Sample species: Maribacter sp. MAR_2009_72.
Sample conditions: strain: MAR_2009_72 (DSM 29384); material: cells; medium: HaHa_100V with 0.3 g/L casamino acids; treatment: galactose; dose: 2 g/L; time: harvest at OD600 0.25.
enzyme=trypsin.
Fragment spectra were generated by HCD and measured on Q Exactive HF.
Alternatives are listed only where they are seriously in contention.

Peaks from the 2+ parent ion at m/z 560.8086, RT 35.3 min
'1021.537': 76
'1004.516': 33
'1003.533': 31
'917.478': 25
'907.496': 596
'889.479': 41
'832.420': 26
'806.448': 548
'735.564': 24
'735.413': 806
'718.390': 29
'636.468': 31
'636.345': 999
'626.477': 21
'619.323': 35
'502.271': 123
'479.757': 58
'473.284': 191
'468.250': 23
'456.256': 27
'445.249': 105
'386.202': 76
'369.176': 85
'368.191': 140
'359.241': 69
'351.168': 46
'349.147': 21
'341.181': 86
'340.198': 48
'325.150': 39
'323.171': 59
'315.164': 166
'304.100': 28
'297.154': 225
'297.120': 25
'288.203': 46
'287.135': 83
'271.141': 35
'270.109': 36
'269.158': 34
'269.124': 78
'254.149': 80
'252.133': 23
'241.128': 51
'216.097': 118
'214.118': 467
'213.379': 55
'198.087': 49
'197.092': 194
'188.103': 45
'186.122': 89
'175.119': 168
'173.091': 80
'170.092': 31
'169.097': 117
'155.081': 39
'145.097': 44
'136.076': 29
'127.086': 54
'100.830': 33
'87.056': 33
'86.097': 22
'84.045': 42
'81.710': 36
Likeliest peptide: VNTAVYNALR
Confidence: confident
Elemental formula: C49H81N15O15 | Intensity explained: 84% | Cleavages seen: 9 of 9 | Precursor neutral mass: 1119.603 Da | Stretches of unproven order: none
Identified fragments:
636.345 y5
735.413 y6
907.496 y8
806.448 y7
214.118 b2
297.154 b3-H2O
197.092 b2-NH3
473.284 y4
175.119 y1
315.164 b3
368.191 b4-H2O
502.271 y9-H2O++
216.097 internal NT
445.249 y8-H2O++
186.122 a2
369.176 b4-NH3
287.135 internal NTA
173.091 internal TA
269.124 internal NTA-H2O
1021.537 y9
386.202 b4
359.241 y3
198.087 internal NT-H2O
288.203 y2
188.103 internal NT-CO
145.097 internal TA-CO
889.479 y8-H2O
155.081 internal TA-H2O
619.323 y5-NH3
87.056 immonium N
1004.516 y9-NH3
1003.533 y9-H2O
136.076 immonium Y
718.390 y6-NH3
456.256 y4-NH3
468.250 b5-NH3
86.097 immonium L/I